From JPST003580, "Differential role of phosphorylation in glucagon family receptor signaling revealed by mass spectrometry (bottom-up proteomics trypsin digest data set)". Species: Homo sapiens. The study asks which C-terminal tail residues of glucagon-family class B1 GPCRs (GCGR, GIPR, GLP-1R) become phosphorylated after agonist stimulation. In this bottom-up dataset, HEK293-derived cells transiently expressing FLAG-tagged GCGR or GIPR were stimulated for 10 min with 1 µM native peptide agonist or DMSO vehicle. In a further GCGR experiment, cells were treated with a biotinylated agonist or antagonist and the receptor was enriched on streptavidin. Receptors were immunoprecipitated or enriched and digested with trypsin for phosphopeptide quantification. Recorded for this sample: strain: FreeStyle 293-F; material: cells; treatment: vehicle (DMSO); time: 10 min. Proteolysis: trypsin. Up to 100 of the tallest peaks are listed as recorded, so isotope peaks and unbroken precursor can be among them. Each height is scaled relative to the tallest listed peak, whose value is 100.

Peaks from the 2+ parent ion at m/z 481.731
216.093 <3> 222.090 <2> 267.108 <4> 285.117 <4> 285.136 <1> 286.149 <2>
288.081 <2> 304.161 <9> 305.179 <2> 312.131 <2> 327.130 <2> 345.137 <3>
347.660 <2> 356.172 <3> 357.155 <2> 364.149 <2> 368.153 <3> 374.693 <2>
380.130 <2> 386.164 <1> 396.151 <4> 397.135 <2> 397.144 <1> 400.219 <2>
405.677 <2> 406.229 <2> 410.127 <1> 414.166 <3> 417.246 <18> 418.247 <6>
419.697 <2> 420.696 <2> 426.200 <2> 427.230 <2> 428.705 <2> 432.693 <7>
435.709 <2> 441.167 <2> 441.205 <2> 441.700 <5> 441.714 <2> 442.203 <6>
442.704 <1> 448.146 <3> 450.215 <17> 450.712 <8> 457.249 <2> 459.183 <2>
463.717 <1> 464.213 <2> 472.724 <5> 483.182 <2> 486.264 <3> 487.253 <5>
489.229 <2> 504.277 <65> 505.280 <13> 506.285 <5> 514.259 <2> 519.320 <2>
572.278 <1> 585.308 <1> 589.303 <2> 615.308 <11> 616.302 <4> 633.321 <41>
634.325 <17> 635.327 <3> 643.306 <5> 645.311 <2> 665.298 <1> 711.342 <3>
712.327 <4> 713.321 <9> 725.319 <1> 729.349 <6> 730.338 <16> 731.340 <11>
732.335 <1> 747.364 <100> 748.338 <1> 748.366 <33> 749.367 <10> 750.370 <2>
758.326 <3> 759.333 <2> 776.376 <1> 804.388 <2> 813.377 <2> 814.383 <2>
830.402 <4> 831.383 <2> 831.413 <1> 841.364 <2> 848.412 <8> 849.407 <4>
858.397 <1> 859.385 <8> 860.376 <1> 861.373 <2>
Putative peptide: no peptide assigned